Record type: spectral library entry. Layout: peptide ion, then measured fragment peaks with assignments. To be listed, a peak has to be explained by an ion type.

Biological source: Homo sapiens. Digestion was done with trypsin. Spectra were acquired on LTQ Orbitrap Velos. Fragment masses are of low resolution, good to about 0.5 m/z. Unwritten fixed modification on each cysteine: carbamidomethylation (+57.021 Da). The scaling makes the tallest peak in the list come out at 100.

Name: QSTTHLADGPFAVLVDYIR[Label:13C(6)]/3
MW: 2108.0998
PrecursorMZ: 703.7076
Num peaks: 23
289.0 3 a3+
294.1 3 y2+
442.3 4 y7++
457.2 13 y3+
477.8 5 y8++
569.4 17 b11-H2O++
572.3 43 y4+
578.1 17 b11++
604.8 54 b12-H2O++
613.8 72 b12++
663.3 75 b13++
671.3 95 y5+
769.4 39 b15++
784.4 100 y6+
785.6 16 y6+ isotope
826.9 26 b16++
883.4 42 y7+
899.5 13 b17-H2O++
908.5 14 b17++
954.5 15 y8+
955.8 10 b18-H2O++
965.0 16 b18++
1209.5 6 b12-NH3+
Reliability: 99%

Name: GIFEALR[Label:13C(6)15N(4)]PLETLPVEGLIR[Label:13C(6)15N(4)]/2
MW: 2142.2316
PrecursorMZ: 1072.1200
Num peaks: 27
468.3 29 y4+
757.1 6 y13++
775.4 6 y7-H2O+
793.4 30 y7+
794.4 15 y7+ isotope
797.4 28 b7+
798.4 8 b7+ isotope
849.1 67 y15++
906.5 10 y8+
1007.5 39 y9+
1008.5 20 y9+ isotope
1063.2 16 p-H2O++
1108.6 6 a10+
1136.5 33 y10+
1137.6 17 y10+ isotope
1237.6 11 b11+
1249.6 13 y11+
1322.7 11 a12+
1346.7 100 y12+
1347.7 76 y12+ isotope
1350.6 31 b12+
1351.6 20 b12+ isotope
1494.7 10 y13-H2O+
1546.7 9 b14+
1547.8 5 b14+ isotope
1675.7 37 b15+
1676.7 36 b15+ isotope
Reliability: 99%